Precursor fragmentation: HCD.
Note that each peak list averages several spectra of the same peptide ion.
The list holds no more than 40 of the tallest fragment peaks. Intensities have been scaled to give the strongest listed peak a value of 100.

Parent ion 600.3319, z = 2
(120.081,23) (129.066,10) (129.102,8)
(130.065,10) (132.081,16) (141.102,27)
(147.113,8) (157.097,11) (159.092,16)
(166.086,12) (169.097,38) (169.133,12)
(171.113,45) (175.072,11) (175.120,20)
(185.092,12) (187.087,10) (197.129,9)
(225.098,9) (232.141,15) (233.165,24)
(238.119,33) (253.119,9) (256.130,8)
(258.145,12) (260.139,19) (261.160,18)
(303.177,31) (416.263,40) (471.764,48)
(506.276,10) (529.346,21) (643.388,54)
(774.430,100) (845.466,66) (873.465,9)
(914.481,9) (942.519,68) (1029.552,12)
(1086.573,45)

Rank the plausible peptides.
IGSPAMNLLAGR, 0.99

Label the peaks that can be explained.
774.43 is y7 | 942.52 is y9 | 845.47 is y8 | 643.39 is y6 | 471.76 is y9^2+ | 171.11 is b2 | 1086.57 is y11 | 416.26 is y4 | 169.10 is int PA | 238.12 is int SPA-18 | 303.18 is y3 | 141.10 is int PA-28 | 529.35 is y5 | 175.12 is y1 | 232.14 is y2 | 185.09 is int SP | 1029.55 is y10 | 258.15 is b3 | 157.10 is int SP-28 | 506.28 is y10-18^2+ | 129.07 is int AG | 256.13 is int SPA

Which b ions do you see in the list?
b2 and b3.

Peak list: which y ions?
y1, y2, y3, y4, y5, y6, y7, y8, y9, y10 and y11.

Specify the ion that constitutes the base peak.
The peak at m/z 774.430 is the ion y7, which here means the last 7 residues (MNLLAGR), charge 1+.

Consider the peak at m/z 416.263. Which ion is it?
m/z 416.263 corresponds to y4, i.e. the last 4 residues (LAGR), charge 1+.